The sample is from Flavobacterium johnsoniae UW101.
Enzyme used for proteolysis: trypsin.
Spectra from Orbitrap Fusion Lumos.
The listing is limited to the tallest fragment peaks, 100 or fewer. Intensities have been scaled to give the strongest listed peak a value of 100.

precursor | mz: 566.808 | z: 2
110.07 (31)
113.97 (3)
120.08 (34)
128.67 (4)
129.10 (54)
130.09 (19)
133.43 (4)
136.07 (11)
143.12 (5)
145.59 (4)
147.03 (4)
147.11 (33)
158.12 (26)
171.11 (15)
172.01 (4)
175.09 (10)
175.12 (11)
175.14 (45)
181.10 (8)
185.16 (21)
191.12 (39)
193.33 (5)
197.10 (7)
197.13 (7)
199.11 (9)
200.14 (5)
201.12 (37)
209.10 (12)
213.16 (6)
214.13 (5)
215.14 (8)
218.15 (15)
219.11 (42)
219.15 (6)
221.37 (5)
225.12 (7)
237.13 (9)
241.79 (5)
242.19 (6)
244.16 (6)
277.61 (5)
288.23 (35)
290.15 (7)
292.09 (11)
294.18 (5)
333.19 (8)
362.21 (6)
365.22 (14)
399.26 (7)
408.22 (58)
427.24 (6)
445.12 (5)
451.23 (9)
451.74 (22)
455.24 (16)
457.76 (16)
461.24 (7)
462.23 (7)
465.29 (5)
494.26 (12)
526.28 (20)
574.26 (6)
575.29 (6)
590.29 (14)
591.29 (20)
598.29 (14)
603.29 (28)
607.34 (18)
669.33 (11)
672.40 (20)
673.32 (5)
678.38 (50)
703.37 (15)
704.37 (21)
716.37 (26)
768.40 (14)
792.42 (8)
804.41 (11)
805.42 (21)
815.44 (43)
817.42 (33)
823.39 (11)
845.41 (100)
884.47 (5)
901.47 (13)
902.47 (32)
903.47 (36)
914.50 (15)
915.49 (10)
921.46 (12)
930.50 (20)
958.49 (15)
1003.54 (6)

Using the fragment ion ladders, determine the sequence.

Precursor m/z 566.808, charge 2+, neutral mass 1131.601 Da.

We read the y series from the C-terminus, starting from water plus a proton (19.018):
y1 147.11: +128.09 = K
y2 218.15: +71.04 = A
y3 365.22: +147.07 = F
y4 494.26: +129.04 = E
y5 607.34: +113.08 = L/I
y6 678.38: +71.04 = A
y7 815.44: +137.06 = H
y8 914.50: +99.06 = V
From the last y ion to the intact peptide (MH+): 218.11 = a gap, perhaps A + F

Starting from a proton (1.007), the b series reads from the N-terminus:
b2 219.11: +218.10 = a gap, perhaps A + F
b4 455.24: +236.13 = a gap, perhaps H + V
b5 526.28: +71.04 = A
b7 768.40: +242.12 = a gap, perhaps E + L/I, or K + N, or N + Q
Last b ion to MH+ minus water: 346.20 = a gap that this step does not resolve

The steps fix <gap 218.10>VHALEFAK, where a mass stands for residues that they leave open. L = Leu or Ile.

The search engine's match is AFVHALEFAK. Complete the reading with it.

Gap 218.10 -> AF (218.106)
The whole peptide comes to 1131.608 Da, against 1131.601 measured.

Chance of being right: 99%
Assignments:
m/z 110.07: imm(H)
m/z 120.08: imm(F)
m/z 129.10: y1-H2O+
m/z 130.09: y1-NH3+
m/z 147.11: y1+
m/z 191.12: a2+
m/z 200.14: y2-H2O+
m/z 201.12: y2-NH3+
m/z 218.15: y2+
m/z 219.11: b2+
m/z 365.22: y3+
m/z 408.22: y7++
m/z 427.24: a4+
m/z 451.23: int. HALE
m/z 455.24: b4+
m/z 457.76: y8++
m/z 461.24: int. ALEF
m/z 494.26: y4+
m/z 526.28: b5+
m/z 607.34: y5+
m/z 678.38: y6+
m/z 768.40: b7+
m/z 815.44: y7+
m/z 914.50: y8+